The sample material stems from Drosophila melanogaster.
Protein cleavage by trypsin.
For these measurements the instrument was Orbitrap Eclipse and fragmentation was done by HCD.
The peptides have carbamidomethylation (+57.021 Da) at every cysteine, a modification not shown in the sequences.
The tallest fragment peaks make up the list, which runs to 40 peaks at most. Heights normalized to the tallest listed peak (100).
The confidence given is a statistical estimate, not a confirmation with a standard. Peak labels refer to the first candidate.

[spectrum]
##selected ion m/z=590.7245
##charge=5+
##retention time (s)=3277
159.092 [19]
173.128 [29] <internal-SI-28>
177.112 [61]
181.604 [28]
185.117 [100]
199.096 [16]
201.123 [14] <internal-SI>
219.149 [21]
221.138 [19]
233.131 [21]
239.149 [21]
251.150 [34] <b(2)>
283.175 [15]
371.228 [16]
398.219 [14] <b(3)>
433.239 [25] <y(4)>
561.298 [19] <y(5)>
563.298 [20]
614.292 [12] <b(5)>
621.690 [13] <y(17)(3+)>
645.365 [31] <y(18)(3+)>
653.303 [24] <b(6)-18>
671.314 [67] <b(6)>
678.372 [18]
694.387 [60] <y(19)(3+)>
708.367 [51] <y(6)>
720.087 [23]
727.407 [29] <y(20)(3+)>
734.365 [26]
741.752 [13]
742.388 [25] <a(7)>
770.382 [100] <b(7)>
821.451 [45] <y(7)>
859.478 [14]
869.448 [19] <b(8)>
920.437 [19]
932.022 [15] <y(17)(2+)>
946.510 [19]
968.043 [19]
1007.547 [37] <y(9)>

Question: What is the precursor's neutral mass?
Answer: In daltons, 2948.586, from (m/z − 1.00728) × 5.

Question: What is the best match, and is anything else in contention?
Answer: LHFESGVVFANGIRSISKSVLFQGQTK, confident, 99%

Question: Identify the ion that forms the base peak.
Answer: Assignment for m/z 770.382: b(7), i.e. the first 7 residues (LHFESGV), charge 1+.

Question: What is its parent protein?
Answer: RE21095p (GstE6, Q7JZM3), residues 109 to 135.

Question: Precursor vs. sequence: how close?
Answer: Theory gives m/z 590.7247; the error is then -0.4 ppm.